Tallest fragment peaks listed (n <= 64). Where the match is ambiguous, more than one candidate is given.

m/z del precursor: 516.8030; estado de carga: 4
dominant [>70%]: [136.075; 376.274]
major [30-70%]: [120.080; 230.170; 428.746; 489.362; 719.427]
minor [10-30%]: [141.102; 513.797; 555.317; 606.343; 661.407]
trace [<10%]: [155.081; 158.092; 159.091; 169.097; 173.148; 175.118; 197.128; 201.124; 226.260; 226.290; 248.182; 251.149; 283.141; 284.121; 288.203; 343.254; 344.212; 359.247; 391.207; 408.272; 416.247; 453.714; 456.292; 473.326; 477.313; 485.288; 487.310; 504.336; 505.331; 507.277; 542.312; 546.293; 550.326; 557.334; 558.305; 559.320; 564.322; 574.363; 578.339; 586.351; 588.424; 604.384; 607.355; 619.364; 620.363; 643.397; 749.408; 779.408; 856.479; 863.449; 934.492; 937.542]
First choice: [TMT6plex]-GGYVLHIGTIYGDLK[TMT6plex], confident
Molecular formula: C91[13C]8H156N20[15N]2O25; Monoisotopic mass: 2063.1821 Da; Mass error: +0.4 ppm; Backbone bonds with an ion: 12 of 14; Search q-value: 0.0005; Protein's organism: Homo sapiens; Observed mass: 2063.183 Da; Order not shown by the fragments: G1-G2, I10-Y11
Ion assignments: imm Y 136.075, cleaved tag 230.170, int LH 251.149, b2 344.212, y1-NH3 359.247, y1 376.274, b6²⁺ 428.746, b7²⁺ 485.288, y2 489.362, b3 507.277, b8²⁺ 513.797, b9-H2O²⁺ 555.317, b9²⁺ 564.322, y3 604.384, b4 606.343, y4-H2O 643.397, y4 661.407, b5 719.427, b13-H2O²⁺ 779.408, b6 856.479

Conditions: The analysed material came from Homo sapiens. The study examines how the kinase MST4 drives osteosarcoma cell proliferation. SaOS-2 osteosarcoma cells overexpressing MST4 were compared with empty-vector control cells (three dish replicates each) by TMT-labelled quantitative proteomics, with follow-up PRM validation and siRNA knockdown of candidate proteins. The sample: strain: SaOS-2; material: osteosarcoma cells; tmt mix: MST4 overexpression and empty vector control, three replicates each. Proteolysis: trypsin. Fragmentation by HCD; spectra measured on Orbitrap Fusion.